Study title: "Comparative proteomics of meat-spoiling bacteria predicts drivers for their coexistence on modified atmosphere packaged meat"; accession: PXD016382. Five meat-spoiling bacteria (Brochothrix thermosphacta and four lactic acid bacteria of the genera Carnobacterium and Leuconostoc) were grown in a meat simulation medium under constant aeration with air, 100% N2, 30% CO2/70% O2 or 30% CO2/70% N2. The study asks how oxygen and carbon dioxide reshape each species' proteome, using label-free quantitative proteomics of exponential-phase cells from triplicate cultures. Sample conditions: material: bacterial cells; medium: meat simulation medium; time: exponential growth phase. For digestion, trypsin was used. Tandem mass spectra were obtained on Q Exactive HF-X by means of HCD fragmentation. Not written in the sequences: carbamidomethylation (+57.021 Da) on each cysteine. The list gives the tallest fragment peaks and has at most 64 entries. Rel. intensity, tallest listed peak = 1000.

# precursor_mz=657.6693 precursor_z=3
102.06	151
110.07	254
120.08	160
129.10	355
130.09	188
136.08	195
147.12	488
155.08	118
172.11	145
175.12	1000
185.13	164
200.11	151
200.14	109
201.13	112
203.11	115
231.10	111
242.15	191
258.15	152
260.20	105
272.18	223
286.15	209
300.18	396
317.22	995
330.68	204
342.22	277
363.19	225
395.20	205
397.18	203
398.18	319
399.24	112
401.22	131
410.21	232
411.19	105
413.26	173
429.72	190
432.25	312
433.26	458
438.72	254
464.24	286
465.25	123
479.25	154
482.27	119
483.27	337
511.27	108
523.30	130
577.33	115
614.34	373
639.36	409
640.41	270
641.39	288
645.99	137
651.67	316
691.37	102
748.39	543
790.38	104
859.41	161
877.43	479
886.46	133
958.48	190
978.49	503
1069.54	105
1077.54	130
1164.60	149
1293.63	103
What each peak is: [(102.06, "imm(E)"), (110.07, "imm(H)"), (129.10, "y1-18"), (130.09, "y1-17"), (147.12, "y1"), (172.11, "a2"), (200.11, "b2"), (258.15, "y2-18"), (330.68, "b6-18^2"), (363.19, "y3"), (395.20, "b7-18^2"), (410.21, "b4-18"), (411.19, "b4-17"), (438.72, "b8-18^2"), (464.24, "y4"), (523.30, "b5-18"), (577.33, "y5"), (651.67, "prec-18^3"), (691.37, "y6"), (748.39, "y7"), (790.38, "b7-17"), (877.43, "y8"), (886.46, "y16^2"), (978.49, "y9"), (1164.60, "y11"), (1293.63, "y12")]
Putative peptide: QALDIHESVTEGNLTSEK 99%
Intensity explained: 40%
Bonds covered: 11 of 17
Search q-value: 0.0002
Stretches of unproven order: Q1-A2, L3-H6, S8-V9, S16-E17